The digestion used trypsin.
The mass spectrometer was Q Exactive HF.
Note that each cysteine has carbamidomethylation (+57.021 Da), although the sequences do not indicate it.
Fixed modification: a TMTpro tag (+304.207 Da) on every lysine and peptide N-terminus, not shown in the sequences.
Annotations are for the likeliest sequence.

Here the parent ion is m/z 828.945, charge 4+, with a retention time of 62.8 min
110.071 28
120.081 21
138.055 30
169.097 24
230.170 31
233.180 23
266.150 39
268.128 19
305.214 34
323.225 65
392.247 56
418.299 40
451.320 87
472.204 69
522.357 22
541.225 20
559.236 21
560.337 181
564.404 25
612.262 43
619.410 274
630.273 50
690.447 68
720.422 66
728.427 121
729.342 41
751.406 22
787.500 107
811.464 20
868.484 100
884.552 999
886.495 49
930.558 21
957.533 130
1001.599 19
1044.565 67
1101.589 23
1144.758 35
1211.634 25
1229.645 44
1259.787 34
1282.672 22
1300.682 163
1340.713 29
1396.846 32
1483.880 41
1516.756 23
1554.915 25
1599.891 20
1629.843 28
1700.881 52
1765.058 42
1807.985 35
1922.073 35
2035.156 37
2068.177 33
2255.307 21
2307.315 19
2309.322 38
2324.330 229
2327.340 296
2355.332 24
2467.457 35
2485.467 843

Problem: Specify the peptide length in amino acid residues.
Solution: Number of residues: 30.

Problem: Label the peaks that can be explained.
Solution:
- y1, 451.320
- y2, 522.357
- y3, 619.410
- y4, 690.447
- y5, 787.500
- y6, 884.552
- b1, 392.247
- b3, 560.337
- b5, 728.427
- b7, 886.495
- b8, 957.533
- b9, 1044.565
- b10, 1101.589
- b11, 1229.645
- b12, 1300.682
- b14, 1516.756
- b15, 1629.843
- b16, 1700.881
- b6-H2O, 811.464
- b7-H2O, 868.484
- b11-H2O, 1211.634
- b12-H2O, 1282.672
- int PA, 169.097
- int PAP, 266.150
- int PSTAD, 472.204
- int PSTADS, 559.236
- cleaved tag, 305.214

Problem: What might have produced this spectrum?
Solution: {"SPAPATGASGQASELAPSTADSAVPPAPAK": 0.99}